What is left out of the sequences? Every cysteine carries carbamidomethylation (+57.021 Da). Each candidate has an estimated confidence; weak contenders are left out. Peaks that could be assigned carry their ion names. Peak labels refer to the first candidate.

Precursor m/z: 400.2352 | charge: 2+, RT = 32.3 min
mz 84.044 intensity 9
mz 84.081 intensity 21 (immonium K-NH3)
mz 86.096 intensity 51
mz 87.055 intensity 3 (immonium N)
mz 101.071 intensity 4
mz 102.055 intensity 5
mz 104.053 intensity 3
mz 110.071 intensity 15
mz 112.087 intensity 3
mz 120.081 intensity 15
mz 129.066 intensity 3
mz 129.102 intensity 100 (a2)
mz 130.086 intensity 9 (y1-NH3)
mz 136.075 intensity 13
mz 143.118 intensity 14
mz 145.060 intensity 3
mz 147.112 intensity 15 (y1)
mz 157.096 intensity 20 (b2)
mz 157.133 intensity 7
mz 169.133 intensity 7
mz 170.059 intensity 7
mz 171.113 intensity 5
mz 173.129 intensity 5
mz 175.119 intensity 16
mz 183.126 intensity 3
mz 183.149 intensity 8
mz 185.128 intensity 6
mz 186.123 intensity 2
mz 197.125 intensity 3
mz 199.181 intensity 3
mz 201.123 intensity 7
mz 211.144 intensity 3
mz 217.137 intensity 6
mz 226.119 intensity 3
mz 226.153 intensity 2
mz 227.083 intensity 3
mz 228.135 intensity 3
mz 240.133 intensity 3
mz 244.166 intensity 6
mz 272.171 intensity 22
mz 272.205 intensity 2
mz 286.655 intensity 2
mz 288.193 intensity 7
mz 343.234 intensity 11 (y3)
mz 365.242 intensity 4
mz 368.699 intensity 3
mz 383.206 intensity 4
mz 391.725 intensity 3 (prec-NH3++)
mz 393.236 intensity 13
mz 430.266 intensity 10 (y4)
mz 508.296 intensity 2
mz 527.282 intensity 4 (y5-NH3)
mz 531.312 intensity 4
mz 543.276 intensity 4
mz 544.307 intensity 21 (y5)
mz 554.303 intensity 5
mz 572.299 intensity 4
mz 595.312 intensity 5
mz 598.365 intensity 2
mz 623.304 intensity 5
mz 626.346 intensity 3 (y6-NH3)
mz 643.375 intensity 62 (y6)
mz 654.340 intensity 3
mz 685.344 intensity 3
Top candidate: GVVNSPVK, very high, 99%
Mods: none
Calculated monoisotopic mass: 798.4600 Da
Error: -5.1 ppm
Share of listed intensity explained: 45%
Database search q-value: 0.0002
Observed mass: 798.456 Da
Order taken from the database: G1-V2, P6-V7

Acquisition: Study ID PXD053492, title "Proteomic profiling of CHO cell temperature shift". This sample is of Cricetulus griseus origin. Conditions of this sample: strain: CHO-K1 (monoclonal antibody producing); material: cells; medium: SFM-II; treatment: temperature shift to 31 °C. The proteins underwent trypsin digestion. Peptides were fragmented with HCD and the spectra were recorded on Orbitrap Eclipse.